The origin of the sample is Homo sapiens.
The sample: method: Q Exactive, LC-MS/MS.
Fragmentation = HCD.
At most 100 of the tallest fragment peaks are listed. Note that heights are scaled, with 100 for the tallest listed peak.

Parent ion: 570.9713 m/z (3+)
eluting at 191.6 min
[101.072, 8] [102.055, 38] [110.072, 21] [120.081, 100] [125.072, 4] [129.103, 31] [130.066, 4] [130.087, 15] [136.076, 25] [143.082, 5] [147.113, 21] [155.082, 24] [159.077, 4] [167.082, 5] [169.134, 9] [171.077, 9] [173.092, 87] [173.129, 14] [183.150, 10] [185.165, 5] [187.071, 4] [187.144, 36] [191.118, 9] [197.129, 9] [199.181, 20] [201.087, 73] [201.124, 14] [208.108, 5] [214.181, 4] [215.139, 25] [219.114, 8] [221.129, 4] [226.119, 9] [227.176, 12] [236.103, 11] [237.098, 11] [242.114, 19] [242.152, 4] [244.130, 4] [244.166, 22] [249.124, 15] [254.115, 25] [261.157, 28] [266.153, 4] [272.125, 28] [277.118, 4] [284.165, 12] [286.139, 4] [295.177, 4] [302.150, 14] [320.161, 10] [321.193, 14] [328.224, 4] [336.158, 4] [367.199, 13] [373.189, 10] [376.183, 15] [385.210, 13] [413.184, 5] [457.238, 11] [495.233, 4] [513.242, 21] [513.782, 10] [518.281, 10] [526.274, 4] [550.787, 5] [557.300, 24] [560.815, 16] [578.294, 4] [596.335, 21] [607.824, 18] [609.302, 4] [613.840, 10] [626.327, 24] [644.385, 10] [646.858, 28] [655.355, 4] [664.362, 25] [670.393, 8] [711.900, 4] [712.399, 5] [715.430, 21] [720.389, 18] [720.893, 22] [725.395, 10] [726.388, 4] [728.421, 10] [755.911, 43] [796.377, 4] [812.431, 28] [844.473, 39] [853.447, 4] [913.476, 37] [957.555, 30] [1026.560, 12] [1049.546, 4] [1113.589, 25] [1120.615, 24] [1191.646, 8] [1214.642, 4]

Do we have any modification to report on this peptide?
No, nothing to report.

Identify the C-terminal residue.
K, lysine.

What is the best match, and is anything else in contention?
{"AEAFTAYLEAMRLPK": 0.90}

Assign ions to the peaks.
102.055 is immonium E; 120.081 is immonium F; 129.103 is y1-H2O; 130.087 is y1-NH3; 136.076 is immonium Y; 147.113 is y1; 173.092 is a2; 191.118 is internal AF-CO; 201.087 is b2; 219.114 is internal AF; 221.129 is internal FT-CO; 244.130 is a3; 244.166 is y2; 249.124 is internal FT; 254.115 is b3-H2O; 272.125 is b3; 302.150 is internal AFT-H2O; 320.161 is internal AFT; 336.158 is internal TAY; 560.815 is y9 2+; 596.335 is y10 2+; 646.858 is y11 2+; 715.430 is y6; 720.389 is y12 2+; 720.893 is y12 2+ isotope; 755.911 is y13 2+; 844.473 is y7; 957.555 is y8; 1120.615 is y9

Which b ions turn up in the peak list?
b2 and b3.

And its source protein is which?
Formimidoyltransferase-cyclodeaminase (FTCD, O95954), residues 413 to 427.

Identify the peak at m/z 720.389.
m/z 720.389 is y12 2+: the last 12 residues (FTAYLEAMRLPK), charge 2+.